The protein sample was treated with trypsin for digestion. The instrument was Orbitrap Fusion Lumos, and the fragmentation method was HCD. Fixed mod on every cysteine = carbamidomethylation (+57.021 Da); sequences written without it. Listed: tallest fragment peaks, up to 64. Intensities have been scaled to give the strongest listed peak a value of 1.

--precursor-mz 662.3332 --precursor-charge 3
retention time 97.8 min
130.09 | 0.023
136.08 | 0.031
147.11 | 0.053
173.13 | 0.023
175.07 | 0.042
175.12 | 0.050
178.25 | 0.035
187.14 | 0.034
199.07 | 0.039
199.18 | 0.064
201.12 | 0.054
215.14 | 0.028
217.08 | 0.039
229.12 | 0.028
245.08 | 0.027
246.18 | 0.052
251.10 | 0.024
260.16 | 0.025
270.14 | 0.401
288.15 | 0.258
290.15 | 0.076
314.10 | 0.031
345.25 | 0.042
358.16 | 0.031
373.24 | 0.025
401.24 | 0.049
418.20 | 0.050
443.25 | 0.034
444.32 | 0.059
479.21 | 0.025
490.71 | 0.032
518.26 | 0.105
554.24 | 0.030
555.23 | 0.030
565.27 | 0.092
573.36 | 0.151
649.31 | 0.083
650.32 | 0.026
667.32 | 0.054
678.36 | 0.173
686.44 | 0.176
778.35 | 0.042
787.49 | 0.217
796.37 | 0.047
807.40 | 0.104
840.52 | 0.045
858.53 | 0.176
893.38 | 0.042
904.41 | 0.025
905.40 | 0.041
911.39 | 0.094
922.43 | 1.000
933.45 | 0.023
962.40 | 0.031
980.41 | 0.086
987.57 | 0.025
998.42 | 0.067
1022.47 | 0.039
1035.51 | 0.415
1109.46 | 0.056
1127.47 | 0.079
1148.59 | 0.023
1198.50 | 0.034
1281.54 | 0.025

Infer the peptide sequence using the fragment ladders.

A neutral mass of 1983.978 Da follows from the precursor at m/z 662.3332 with charge 3+.

y series read C-terminus first; origin at water plus a proton (19.018):
y1 147.11: +128.09 = K
y2 246.18: +99.07 = V
y3 345.25: +99.07 = V
y4 444.32: +99.07 = V
y5 573.36: +129.04 = E
y6 686.44: +113.08 = L/I
y7 787.49: +101.05 = T
y8 858.53: +71.04 = A
y9 987.57: +129.04 = E
MH+ exceeds the last y ion by 997.42, corresponding to a gap of unknown composition

b series read N-terminus first; origin at a proton (1.007):
b2 229.12: +228.11 = possibly D + L/I, or E + V, or M + P
b? 554.24: +325.12 = a gap of unknown composition
b? 667.32: +113.08 = L/I
b? 796.37: +129.05 = E
b? 911.39: +115.02 = D
b? 998.42: +87.03 = S
b? 1127.47: +129.05 = E
b? 1198.50: +71.03 = A

That gives [228.11 Da][325.12 Da]LEDSEATLEVVVK; these steps do not settle the rest. L is written for L/I.

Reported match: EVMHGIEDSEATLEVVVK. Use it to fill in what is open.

- EV: calculated 228.111, observed 228.11
- MHG: calculated 325.121, observed 325.12
Calculated mass 1983.982 Da; observed 1983.978 Da.

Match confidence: almost certain
Identified fragments:
- 130.09: y1-NH3
- 147.11: y1
- 173.13: y3^2
- 201.12: a2
- 229.12: b2
- 246.18: y2
- 345.25: y3
- 358.16: internal IED
- 443.25: internal TLEV
- 444.32: y4
- 479.21: b4-H2O
- 490.71: b9-H2O^2
- 554.24: b5
- 555.23: b10-H2O^2
- 573.36: y5
- 649.31: b6-H2O
- 667.32: b6
- 686.44: y6
- 778.35: b7-H2O
- 787.49: y7
- 796.37: b7
- 840.52: y8-H2O
- 858.53: y8
- 893.38: b8-H2O
- 911.39: b8
- 980.41: b9-H2O
- 987.57: y9
- 998.42: b9
- 1109.46: b10-H2O
- 1127.47: b10
- 1198.50: b11
- 1281.54: b12-H2O